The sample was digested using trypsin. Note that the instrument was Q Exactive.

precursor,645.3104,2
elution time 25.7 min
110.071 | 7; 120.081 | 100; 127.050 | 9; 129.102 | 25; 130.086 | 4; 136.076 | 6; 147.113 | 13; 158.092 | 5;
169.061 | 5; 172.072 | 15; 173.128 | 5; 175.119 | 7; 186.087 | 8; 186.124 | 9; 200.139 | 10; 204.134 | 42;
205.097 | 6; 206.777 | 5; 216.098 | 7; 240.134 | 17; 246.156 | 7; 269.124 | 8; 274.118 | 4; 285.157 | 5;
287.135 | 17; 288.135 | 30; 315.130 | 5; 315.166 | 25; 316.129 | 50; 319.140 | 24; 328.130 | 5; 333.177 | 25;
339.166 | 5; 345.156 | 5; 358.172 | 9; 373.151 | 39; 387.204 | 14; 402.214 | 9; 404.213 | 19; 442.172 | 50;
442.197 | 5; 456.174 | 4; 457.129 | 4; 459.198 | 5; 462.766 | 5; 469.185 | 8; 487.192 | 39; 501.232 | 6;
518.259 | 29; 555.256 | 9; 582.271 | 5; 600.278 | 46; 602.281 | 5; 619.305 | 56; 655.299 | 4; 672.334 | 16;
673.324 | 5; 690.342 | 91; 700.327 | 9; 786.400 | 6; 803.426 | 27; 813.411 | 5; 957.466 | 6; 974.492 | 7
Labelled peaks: 147.11 = y1 +K | 204.13 = y2 +G | 333.18 = y3 +E | 404.21 = y4 +A | 518.26 = y5 +N | 619.31 = y6 +T | 690.34 = y7 +A | 803.43 = y8 +I | 402.21 = y8++ | 974.49 = y10 +GN | 169.06 = b2 +(-17.03)-QG | 316.13 = b3 +F | 373.15 = b4 +G | 487.19 = b5 +N | 600.28 = b6 +I | 129.10 = y1-H2O | 130.09 = y1-NH3 | 186.12 = y2-H2O | 315.17 = y3-H2O | 501.23 = y5-NH3 | 602.28 = y6-NH3 | 672.33 = y7-H2O | 786.40 = y8-NH3 | 957.47 = y10-NH3 | 469.19 = b5-H2O | 582.27 = b6-H2O | 288.14 = a3 | 345.16 = a4 | 459.20 = a5 | 158.09 = internal-NA-CO | 172.07 = internal-GN | 186.09 = internal-NA | 205.10 = internal-GF | 216.10 = internal-TN | 269.12 = internal-ATN-H2O | 285.16 = internal-GNI | 287.14 = internal-ATN | 315.13 = internal-NAE | 319.14 = internal-FGN | 358.17 = internal-ATNA | 120.08 = Imm-F
Peptide candidates:
1. (-17.03)-QGFGNIATNAEGK (0.99)
Mods: cyclisation to pyroglutamate on the N-terminus; Calculated mass: 1288.6048 Da; Precursor error: +1.1 ppm; Matched intensity: 81%; Observed mass: 1288.606 Da